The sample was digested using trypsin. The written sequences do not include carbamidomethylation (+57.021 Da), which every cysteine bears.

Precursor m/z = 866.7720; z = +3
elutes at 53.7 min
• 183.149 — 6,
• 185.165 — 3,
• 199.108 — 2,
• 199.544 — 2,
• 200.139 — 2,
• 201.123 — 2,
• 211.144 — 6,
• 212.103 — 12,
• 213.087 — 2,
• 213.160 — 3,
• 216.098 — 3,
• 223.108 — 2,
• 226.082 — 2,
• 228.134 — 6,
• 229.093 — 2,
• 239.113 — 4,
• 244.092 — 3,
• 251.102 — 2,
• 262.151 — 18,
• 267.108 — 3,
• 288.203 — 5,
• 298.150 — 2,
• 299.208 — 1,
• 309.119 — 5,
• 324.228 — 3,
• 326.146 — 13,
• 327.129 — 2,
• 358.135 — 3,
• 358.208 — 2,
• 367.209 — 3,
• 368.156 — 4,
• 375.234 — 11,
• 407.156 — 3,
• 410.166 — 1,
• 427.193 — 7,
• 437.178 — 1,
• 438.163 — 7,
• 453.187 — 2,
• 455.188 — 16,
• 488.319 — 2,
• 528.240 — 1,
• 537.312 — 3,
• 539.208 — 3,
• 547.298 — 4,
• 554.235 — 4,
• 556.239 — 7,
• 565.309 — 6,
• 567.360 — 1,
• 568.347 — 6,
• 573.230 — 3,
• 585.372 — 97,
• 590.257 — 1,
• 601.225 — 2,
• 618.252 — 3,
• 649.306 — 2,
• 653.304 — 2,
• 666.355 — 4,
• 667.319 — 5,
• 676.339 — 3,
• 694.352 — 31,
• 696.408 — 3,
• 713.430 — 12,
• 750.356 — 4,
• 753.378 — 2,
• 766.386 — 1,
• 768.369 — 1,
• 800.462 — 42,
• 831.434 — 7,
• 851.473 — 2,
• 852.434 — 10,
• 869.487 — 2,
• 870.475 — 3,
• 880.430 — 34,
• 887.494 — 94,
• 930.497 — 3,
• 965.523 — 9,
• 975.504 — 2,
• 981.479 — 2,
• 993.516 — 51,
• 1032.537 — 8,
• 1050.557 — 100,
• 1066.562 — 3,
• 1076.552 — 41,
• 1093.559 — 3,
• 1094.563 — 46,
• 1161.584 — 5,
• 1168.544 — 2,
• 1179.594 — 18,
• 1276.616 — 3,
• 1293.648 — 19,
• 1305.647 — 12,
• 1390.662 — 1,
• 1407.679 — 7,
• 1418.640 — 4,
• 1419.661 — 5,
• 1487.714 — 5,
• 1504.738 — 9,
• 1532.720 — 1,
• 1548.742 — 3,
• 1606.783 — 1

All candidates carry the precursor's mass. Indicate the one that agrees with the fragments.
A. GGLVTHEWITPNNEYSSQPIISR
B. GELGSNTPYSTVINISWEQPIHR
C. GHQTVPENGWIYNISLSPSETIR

Which one? A, GGLVTHEWITPNNEYSSQPIISR.

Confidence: 0.99
Fragment matches:
m/z 1050.557: y9
m/z 585.372: y5
m/z 887.494: y8
m/z 993.516: b9
m/z 1094.563: b10
m/z 800.462: y7
m/z 1076.552: b10-H2O
m/z 880.430: b8
m/z 694.352: b7
m/z 1293.648: y11
m/z 262.151: y2
m/z 1179.594: y10
m/z 455.188: internal PNNE
m/z 326.146: internal PNN
m/z 212.103: internal PN
m/z 713.430: y6
m/z 1305.647: b12
m/z 375.234: y3
m/z 852.434: a8
m/z 965.523: a9
m/z 1504.738: y13
m/z 1032.537: y9-H2O
m/z 1407.679: y12
m/z 427.193: internal TPNN
m/z 568.347: y5-NH3
m/z 211.144: internal PI
m/z 228.134: b3
m/z 565.309: b6
m/z 183.149: internal PI-CO
m/z 1161.584: y10-H2O
m/z 1487.714: y13-NH3
m/z 368.156: internal THE
m/z 554.235: internal THEW
m/z 239.113: internal TH
m/z 666.355: a7
m/z 547.298: b6-H2O
m/z 244.092: internal NE
m/z 1548.742: b14
m/z 216.098: internal SQ
m/z 358.135: internal NNE
m/z 870.475: y8-NH3
m/z 185.165: internal LV-CO
m/z 324.228: internal PII
m/z 537.312: a6
m/z 676.339: b7-H2O
m/z 407.156: internal NEY
m/z 1066.562: a10
m/z 213.160: internal LV
m/z 1276.616: y11-NH3
m/z 267.108: internal HE
m/z 618.252: internal PNNEY
m/z 696.408: y6-NH3
m/z 488.319: y4
m/z 226.082: internal NE-H2O
m/z 975.504: b9-H2O
m/z 358.208: y3-NH3
m/z 453.187: internal HEW
m/z 869.487: y8-H2O
m/z 200.139: a3
m/z 229.093: internal NN
m/z 201.123: internal VT
m/z 223.108: internal YS-CO
m/z 199.108: internal TP
m/z 251.102: internal YS
m/z 1390.662: y12-NH3
m/z 567.360: y5-H2O